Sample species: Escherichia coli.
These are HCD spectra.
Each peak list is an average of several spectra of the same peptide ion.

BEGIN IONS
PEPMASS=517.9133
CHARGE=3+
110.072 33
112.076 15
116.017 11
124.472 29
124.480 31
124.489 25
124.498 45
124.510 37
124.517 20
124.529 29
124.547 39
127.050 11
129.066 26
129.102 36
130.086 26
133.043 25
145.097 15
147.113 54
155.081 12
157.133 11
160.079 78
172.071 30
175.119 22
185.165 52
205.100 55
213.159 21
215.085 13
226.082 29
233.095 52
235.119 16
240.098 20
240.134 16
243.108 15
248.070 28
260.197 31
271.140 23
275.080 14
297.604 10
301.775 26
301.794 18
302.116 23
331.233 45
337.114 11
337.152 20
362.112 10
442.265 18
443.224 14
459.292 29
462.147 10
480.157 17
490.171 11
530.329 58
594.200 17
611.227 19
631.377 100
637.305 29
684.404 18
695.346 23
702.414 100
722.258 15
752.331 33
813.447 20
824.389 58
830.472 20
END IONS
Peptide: MTSC[Carbamidomethyl]NQQATAQALK
Conf.: near certain
PTMs: carbamidomethylation on C4
Bond coverage: 11 of 13
Source protein: Phosphate starvation-inducible protein PsiF (psiF, P0AFM4)
Position in protein: 33-46
Organism: Escherichia coli
Residues whose order the peaks leave open: M1-T2, S3-C4
Explained peaks: 129.102 y1-H2O, 130.086 y1-NH3, 133.043 imm(C(cam)), 147.113 y1, 205.100 a2, 215.085 b2-H2O, 233.095 b2, 260.197 y2, 271.140 internal AQA, 302.116 b3-H2O, 331.233 y3, 362.112 internal SC[Carbamidomethyl]N, 442.265 y4-NH3, 459.292 y4, 462.147 b4-H2O, 480.157 b4, 490.171 internal SC[Carbamidomethyl]NQ, 530.329 y5, 594.200 b5, 631.377 y6, 684.404 y7-H2O, 702.414 y7, 722.258 b6, 813.447 y8-NH3, 830.472 y8